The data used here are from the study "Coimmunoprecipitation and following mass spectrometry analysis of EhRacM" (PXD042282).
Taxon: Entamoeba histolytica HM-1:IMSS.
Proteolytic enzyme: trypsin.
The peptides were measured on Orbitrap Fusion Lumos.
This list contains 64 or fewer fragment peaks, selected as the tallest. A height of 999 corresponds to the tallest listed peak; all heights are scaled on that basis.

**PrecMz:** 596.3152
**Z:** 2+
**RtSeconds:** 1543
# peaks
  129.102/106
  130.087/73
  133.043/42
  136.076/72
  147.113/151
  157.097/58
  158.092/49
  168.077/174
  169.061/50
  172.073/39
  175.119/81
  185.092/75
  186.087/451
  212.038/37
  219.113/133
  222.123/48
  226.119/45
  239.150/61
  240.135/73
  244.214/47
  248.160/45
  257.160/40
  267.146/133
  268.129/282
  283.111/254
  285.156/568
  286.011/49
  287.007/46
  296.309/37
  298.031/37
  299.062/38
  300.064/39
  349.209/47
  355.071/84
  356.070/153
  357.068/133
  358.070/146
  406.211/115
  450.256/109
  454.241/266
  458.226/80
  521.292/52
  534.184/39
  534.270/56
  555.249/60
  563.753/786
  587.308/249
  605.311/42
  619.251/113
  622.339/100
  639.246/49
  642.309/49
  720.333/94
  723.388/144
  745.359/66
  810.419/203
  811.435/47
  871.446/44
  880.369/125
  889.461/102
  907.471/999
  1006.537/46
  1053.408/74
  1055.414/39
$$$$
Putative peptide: QGVPSTTATTTK (99%)
Modifications: none; Chemical formula: C49H86N14O20; Error: +1.3 ppm; Explained intensity: 58%; Cleavages seen: 10 of 11; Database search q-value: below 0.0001; Source protein: methionine--tRNA ligase (EHI_079860, C4M2K7); Position in protein: 566-577; Taxon: Entamoeba histolytica; Observed mass: 1190.616 Da
Labelled peaks:
y1-H2O 129.102
y1-NH3 130.087
y1 147.113
internal GV 157.097
a2 158.092
b2-H2O 168.077
b2-NH3 169.061
internal PS 185.092
b2 186.087
y2 248.160
a3 257.160
b3-H2O 267.146
b3-NH3 268.129
b3 285.156
y3 349.209
y4 450.256
y9++ 454.241
internal PSTTA 458.226
y5 521.292
precursor-H2O++ 587.308
y6-NH3 605.311
y6 622.339
y7 723.388
y8 810.419
y9-H2O 889.461
y9 907.471
y10 1006.537
Probable co-eluting peptide: M[+15.9949]YC[+57.0215]DAQC[+57.0215]VK, 2+, precursor 595.74. Ions: y3 406.211, y4 534.270, y6 720.333, y7 880.369